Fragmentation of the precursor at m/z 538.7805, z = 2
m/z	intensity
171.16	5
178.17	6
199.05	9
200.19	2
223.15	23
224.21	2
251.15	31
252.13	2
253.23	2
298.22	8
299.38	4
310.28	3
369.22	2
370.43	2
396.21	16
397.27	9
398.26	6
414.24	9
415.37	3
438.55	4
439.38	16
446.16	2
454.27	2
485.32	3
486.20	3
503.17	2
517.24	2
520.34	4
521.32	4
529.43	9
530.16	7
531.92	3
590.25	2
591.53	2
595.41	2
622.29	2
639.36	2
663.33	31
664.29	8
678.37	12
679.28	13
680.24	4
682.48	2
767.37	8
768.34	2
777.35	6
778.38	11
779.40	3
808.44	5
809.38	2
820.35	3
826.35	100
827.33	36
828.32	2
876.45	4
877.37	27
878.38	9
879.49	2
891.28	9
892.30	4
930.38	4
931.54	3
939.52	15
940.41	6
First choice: HIYPGAQYK
Confidence: 0.99
Modified residues: none
Calculated mass: 1075.5451 Da
Matched intensity: 56%
Backbone bonds with an ion: 6 of 8
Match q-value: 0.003
Source protein: protein-tyrosine-phosphatase (A0A8W8J8L1)
Residues: 396-404
Taxon: Magallana gigas
Precursor neutral mass: 1075.546 Da
Annotation: 310.28 y2 +YK, 663.33 y6, 826.35 y7 +Y, 939.52 y8 +I, 251.15 b2 +HI, 414.24 b3 +Y, 639.36 b6 +PGA, 767.37 b7 +Q, 930.38 b8 +Y, 808.44 y7-H2O, 396.21 b3-H2O, 223.15 a2, 415.37 b3 isotope, 664.29 y6 isotope, 768.34 b7 isotope, 827.33 y7 isotope, 940.41 y8 isotope

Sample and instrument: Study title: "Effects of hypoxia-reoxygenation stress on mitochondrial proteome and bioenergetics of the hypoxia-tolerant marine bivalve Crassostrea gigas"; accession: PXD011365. The sample was sourced from Magallana gigas. Conditions of this sample: material: gill mitochondria; extract: phosphoprotein-enriched mitochondrial proteins. Proteolysis: trypsin. Low-resolution MS/MS; allow 0.5 m/z on fragment masses.